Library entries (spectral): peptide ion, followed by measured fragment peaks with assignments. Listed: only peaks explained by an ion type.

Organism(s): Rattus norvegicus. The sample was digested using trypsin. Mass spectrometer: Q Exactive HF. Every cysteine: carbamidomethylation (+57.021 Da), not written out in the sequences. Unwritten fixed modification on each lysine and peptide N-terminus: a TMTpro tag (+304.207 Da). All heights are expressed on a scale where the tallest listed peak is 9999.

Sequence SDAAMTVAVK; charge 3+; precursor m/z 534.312
143.12 <614> "int VA-CO";
171.11 <288> "int VA";
173.13 <633> "int TV-CO";
201.12 <360> "int TV";
215.08 <1211> "int MT-H2O";
233.10 <197> "int MT";
272.16 <139> "int TVA";
305.21 <507> "tag ion";
392.25 <165> "b1";
451.32 <5576> "y1";
507.27 <1307> "b2";
550.32 <179> "a3";
550.39 <4052> "y2";
578.31 <3645> "b3";
621.43 <4389> "y3";
631.34 <183> "b4-H2O";
649.35 <9999> "b4";
720.49 <750> "y4";
752.39 <370> "a5";
780.39 <3593> "b5";
821.54 <279> "y5";
853.44 <227> "a6";
863.43 <6479> "b6-H2O";
881.44 <2739> "b6";
962.49 <415> "b7-H2O";
980.50 <108> "b7";
1051.54 <151> "b8"
Confidence in the match: 99%

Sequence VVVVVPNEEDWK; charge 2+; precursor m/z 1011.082
199.14 <168> "int VV";
212.10 <187> "int PN";
298.21 <245> "int VVV";
305.21 <1227> "tag ion";
341.15 <175> "int PNE";
376.29 <1522> "a1";
404.28 <4821> "b1";
451.32 <2215> "y1";
475.36 <337> "a2";
503.35 <4267> "b2";
574.43 <509> "a3";
585.22 <554> "int PNEED";
602.42 <5624> "b3";
637.40 <4023> "y2";
673.49 <503> "a4";
701.49 <7861> "b4";
752.43 <1254> "y3";
771.30 <223> "int PNEEDW";
772.56 <445> "a5";
800.56 <6249> "b5";
881.47 <778> "y4";
1002.08 <179> "precursor-H2O++";
1203.60 <483> "y7-H2O";
1204.58 <274> "y7-NH3";
1221.61 <9999> "y7";
1320.68 <2126> "y8";
1384.77 <604> "b10";
1419.75 <1214> "y9";
1518.81 <776> "y10";
1617.88 <795> "y11"
Confidence in the match: 99%

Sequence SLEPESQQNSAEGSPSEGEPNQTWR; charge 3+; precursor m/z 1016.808
157.10 <358> "int SP-CO";
167.08 <238> "int SP-H2O";
175.12 <891> "y1";
185.09 <435> "int SP";
202.08 <325> "int NS";
216.10 <446> "int SQ";
227.10 <494> "int EP";
243.11 <308> "int QN";
296.12 <608> "int PES-H2O";
314.13 <582> "int PES";
340.16 <290> "int PNQ";
344.16 <241> "int SQQ";
361.20 <676> "y2";
392.25 <654> "b1";
442.19 <399> "int PESQ";
462.25 <825> "y3";
500.20 <815> "int PSEGE";
505.33 <1043> "b2";
570.25 <406> "int PESQQ";
590.30 <408> "y4";
606.38 <666> "a3";
634.37 <9936> "b3";
684.29 <241> "int PESQQN";
704.35 <231> "y5";
731.43 <374> "b4";
784.37 <616> "y6-NH3";
801.40 <8857> "y6";
832.47 <432> "a5";
860.47 <4304> "b5";
929.49 <658> "b6-H2O";
930.44 <627> "y7";
947.50 <2063> "b6";
987.46 <3601> "y8";
1047.56 <356> "a7";
1057.55 <966> "b7-H2O";
1075.56 <2707> "b7";
1116.51 <1294> "y9";
1203.54 <846> "y10";
1203.62 <1662> "b8";
1282.58 <344> "y11-H2O";
1283.57 <497> "y11-NH3";
1300.59 <9999> "y11";
1317.66 <1260> "b9";
1386.68 <757> "b10-H2O";
1387.62 <1182> "y12";
1404.69 <1518> "b10";
1426.63 <604> "y13-H2O";
1444.65 <3708> "y13";
1475.73 <450> "b11";
1555.68 <483> "y14-H2O";
1573.69 <1722> "y14";
1604.77 <549> "b12";
1644.73 <833> "y15";
1661.79 <238> "b13";
1731.76 <637> "y16";
1748.83 <401> "b14";
1845.80 <382> "y17"
Confidence in the match: 99%